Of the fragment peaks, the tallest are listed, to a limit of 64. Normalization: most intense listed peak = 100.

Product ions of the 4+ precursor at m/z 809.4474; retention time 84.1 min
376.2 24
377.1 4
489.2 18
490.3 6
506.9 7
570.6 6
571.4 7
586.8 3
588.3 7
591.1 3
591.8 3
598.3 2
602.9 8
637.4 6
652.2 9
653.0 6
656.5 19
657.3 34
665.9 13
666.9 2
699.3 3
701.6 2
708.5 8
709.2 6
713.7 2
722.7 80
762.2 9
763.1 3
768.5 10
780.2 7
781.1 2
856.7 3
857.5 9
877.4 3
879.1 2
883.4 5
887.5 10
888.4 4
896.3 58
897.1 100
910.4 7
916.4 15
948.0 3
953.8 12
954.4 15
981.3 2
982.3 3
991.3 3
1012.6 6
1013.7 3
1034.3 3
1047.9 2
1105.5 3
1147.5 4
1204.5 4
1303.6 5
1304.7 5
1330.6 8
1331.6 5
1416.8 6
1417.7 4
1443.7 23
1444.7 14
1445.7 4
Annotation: 376.2: y1; 377.1: y1 iso1; 489.2: y2; 490.3: y2 iso1; 506.9: y7++; 571.4: y3-NH3; 588.3: y3; 665.9: b10++; 722.7: b11++; 762.2: y12++; 887.5: y15-H2O++; 896.3: y15++ or b15-H2O++; 1012.6: y7; 1013.7: y7 iso1; 1330.6: b10; 1331.6: b10 iso1; 1443.7: b11; 1444.7: b11 iso1
Top candidate: [TMT6plex]-TFITSDFMTGIPATPGNEIPVEVVLK[TMT6plex] (highly likely)
Calculated monoisotopic mass: 3233.7663 Da
Mass error: -1.8 ppm
Explained intensity: 45%
Backbone bonds with an ion: 7 of 25
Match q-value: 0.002
Protein: GMP synthase [glutamine-hydrolyzing] (GMPS, P49915)
Location: 639-664
Protein's organism: Homo sapiens
Order taken from the database: T1-G10, P12-T14, P15-I19, P20-V23

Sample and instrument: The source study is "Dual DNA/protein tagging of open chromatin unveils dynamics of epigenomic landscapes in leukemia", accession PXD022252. The origin of the sample is Homo sapiens. Sample details: material: nuclear lysate; extract: streptavidin enrichment of biotin-tagged chromatin proteins. Enzymatic digestion was performed using trypsin. Tandem mass spectra were obtained on LTQ Orbitrap by means of CID fragmentation. MS2 resolution: low (0.5 m/z tolerance).